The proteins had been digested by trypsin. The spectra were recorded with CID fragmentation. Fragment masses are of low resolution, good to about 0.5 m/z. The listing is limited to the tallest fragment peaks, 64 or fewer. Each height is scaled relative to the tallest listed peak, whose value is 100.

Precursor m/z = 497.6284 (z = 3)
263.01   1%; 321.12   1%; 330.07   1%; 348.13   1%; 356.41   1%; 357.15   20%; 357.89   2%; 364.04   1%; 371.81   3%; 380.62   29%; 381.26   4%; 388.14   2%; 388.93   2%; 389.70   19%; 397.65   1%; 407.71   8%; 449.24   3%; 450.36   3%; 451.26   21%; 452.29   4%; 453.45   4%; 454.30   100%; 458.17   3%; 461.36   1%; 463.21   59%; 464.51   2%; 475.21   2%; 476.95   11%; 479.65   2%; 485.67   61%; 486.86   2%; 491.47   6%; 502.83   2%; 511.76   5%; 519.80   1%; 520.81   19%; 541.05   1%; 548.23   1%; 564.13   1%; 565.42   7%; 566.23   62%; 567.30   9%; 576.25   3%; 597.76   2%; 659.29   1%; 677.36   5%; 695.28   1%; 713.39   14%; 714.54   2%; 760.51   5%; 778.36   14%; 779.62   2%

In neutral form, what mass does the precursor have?
Taking the proton mass 1.00728 off the m/z and then multiplying by 3 gives 1489.863 Da.

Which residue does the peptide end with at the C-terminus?
Lysine (K).

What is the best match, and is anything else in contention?
[iTRAQ8plex]-AVTTTFDK[iTRAQ8plex], 99%

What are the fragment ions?
  454.30 b6-H2O++
  566.23 y2+
  463.21 b6++
  380.62 b5-H2O++
  451.26 y1+
  357.15 y3++
  520.81 b7++
  389.70 b5++
  778.36 b5+
  713.39 y3+
  567.30 y2+ isotope
  407.71 y4++
  511.76 b7-H2O++
  677.36 b4+
  452.29 y1+ isotope
  576.25 b3+
  458.17 y5++
  449.24 y5-H2O++
  475.21 b2+
  714.54 y3+ isotope

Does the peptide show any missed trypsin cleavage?
None were missed.

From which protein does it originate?
3-isopropylmalate dehydratase (LEU1, P07264), residues 767 to 774.

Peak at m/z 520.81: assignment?
The ion b7++ accounts for m/z 520.81: the first 7 residues (AVTTTFD), charge 2+.